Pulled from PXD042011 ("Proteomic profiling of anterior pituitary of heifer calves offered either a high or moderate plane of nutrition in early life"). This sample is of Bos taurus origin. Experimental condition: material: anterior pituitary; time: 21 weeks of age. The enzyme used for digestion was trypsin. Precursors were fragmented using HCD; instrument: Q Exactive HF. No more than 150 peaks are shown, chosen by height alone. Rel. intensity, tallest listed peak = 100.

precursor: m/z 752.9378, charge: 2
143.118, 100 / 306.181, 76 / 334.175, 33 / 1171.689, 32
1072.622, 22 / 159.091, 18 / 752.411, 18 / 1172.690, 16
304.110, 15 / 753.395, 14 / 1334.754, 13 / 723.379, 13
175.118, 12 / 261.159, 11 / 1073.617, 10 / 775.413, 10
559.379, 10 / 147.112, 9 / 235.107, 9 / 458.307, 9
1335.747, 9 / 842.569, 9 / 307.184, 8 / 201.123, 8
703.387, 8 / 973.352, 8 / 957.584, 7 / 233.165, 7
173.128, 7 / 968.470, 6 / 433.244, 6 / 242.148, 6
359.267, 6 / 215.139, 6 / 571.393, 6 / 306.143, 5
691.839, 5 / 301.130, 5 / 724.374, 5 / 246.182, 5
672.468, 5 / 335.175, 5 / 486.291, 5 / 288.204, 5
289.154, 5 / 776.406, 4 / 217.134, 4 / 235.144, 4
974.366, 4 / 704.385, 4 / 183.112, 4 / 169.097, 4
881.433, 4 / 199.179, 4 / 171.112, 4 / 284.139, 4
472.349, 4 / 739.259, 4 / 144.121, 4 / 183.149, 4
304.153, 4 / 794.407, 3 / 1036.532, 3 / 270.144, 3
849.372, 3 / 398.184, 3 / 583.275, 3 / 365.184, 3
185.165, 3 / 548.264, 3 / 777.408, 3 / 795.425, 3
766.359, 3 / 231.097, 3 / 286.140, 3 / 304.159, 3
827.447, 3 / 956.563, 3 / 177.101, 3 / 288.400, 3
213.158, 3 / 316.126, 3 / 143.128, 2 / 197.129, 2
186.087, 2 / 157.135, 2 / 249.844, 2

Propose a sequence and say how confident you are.
(cam)-IYVDDGLISLLVK 0.85

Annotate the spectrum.
143.118 a1, 306.181 a2, 334.175 b2, 1171.689 y11, 1072.622 y10, 1172.690 y11 isotope, 1334.754 y12, 1073.617 y10 isotope, 559.379 y5, 147.112 y1, 1335.747 y12 isotope, 842.569 y8, 307.184 a2 isotope, 201.123 IS internal, 173.128 IS-CO internal, 433.244 b3, 359.267 y3, 246.182 y2, 672.468 y6, 183.112 IS-H2O internal, 171.112 b1, 472.349 y4, 144.121 a1 isotope, 185.165 LV-CO internal, 548.264 b4, 286.140 DGL internal, 213.158 LV internal

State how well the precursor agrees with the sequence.
m/z calculated: 752.9347. Resulting error: +4.1 ppm.

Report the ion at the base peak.
The m/z 143.118 peak is a1, meaning the first residue (I), charge 1+, minus CO.

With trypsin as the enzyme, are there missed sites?
There are none.

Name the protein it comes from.
Pyruvate kinase (PKM2, Q3ZC87), residues 208 to 220 (not unique: other genes encoding it, 1).